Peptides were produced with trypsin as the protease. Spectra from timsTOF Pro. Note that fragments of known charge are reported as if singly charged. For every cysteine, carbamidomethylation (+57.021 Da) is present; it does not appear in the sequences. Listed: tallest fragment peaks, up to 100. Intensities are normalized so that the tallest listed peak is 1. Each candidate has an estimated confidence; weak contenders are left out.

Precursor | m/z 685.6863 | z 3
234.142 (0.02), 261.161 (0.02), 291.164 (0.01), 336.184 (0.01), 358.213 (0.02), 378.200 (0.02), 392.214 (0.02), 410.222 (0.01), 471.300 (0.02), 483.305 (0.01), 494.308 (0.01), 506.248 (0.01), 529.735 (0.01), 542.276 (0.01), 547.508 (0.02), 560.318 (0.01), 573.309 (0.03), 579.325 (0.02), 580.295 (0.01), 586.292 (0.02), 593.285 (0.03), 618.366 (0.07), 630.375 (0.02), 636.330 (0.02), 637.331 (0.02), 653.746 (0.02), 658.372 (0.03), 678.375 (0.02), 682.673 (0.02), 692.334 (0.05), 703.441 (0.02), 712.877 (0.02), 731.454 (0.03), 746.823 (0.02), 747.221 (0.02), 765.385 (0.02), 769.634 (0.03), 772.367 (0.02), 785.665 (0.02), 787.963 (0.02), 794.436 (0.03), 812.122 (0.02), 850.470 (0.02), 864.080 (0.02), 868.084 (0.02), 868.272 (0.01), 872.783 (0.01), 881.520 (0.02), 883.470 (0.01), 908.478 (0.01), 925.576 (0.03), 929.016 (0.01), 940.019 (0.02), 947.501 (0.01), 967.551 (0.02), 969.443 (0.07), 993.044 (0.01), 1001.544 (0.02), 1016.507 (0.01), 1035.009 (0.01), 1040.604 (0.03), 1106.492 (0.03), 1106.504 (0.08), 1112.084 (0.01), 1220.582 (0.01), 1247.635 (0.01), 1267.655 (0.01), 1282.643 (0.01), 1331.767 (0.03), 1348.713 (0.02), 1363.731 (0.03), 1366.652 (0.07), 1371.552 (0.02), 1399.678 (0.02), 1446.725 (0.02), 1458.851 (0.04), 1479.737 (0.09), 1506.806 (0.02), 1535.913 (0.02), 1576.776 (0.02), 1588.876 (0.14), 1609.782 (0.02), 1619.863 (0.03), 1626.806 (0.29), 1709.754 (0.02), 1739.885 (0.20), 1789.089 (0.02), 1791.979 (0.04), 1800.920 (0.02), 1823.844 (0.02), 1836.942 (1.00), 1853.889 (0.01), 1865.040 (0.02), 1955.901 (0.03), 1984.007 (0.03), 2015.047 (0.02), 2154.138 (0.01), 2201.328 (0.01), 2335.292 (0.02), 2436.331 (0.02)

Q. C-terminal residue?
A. The residue is lysine (K).

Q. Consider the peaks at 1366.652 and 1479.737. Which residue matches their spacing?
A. Subtraction gives 113.085, which matches the residue mass of leucine or isoleucine (L/I) (113.084).

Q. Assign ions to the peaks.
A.
ion	m/z
y2	234.142
internal LF	261.161
y3	291.164
internal FPL	358.213
y4	378.200
internal PLFL	471.300
internal PLFLF	618.366
y6	692.334
y9	969.443
y10	1106.504
b12	1363.731
y12	1366.652
y13	1479.737
y14-NH3	1609.782
y14	1626.806
y15	1739.885
y16	1836.942
y17	1984.007

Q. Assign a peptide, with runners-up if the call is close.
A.
  AFPLFLFLHGGYWQSGSK 0.99

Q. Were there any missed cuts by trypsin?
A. Zero.

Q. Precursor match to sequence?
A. The calculated m/z comes out at 685.6877, for an error of -2.1 ppm.

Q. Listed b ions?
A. b12.